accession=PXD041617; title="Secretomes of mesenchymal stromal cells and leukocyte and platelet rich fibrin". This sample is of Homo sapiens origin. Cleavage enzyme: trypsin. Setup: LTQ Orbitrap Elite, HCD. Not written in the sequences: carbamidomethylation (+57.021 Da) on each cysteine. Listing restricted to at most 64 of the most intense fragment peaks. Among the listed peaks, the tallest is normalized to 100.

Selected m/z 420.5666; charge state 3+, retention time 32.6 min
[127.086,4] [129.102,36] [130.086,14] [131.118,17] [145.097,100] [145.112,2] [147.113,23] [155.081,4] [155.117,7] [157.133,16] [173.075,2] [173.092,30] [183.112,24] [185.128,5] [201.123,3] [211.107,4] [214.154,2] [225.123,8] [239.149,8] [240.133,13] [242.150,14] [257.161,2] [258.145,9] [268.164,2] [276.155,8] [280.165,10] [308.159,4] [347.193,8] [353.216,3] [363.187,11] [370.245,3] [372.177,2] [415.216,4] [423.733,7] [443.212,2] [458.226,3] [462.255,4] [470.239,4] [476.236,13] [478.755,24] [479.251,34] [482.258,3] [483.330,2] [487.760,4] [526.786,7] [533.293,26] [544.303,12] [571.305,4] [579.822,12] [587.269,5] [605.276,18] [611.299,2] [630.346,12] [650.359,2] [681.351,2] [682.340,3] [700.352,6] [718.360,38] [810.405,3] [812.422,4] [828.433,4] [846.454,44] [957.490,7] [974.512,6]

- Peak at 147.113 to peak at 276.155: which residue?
  The distance between the peaks is 129.042, which fits the residue mass of glutamate (E), 129.043.

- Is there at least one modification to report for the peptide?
  The answer is no.

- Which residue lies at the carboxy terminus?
  Lysine (K)

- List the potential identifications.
  TALQKLEEAEK
Estimated confidence: 0.99
Other candidates: none

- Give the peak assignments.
  129.102: y1-H2O
130.086: y1-NH3
145.097: a2
147.113: y1
155.081: b2-H2O
157.133: AL-CO internal
173.092: b2
185.128: AL internal
214.154: LQ-CO internal
242.150: LQ internal
257.161: QK internal
258.145: y2-H2O
268.164: b3-H2O
276.155: y2
347.193: y3
370.245: LQK internal
372.177: LEE internal
415.216: y7-NH3^2
423.733: y7^2
443.212: LEEA internal
458.226: y4-H2O
476.236: y4
478.755: y8-H2O^2
479.251: y8-NH3^2
483.330: LQKL internal
487.760: y8^2
544.303: y9^2
571.305: y10-NH3^2
579.822: y10^2
587.269: y5-H2O
605.276: y5
630.346: p^2
700.352: y6-H2O
718.360: y6
846.454: y7
957.490: y8-NH3
974.512: y8

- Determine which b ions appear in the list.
  b2.

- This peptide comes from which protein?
  Tropomyosin beta chain (TPM2, P07951), residues 108 to 118; the same sequence is also encoded elsewhere (other genes: 3).

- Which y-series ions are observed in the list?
  y1, y2, y3, y4, y5, y6, y7, y8, y9 and y10.

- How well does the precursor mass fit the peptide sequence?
  By calculation the m/z is 420.5662, which means an error of +0.9 ppm.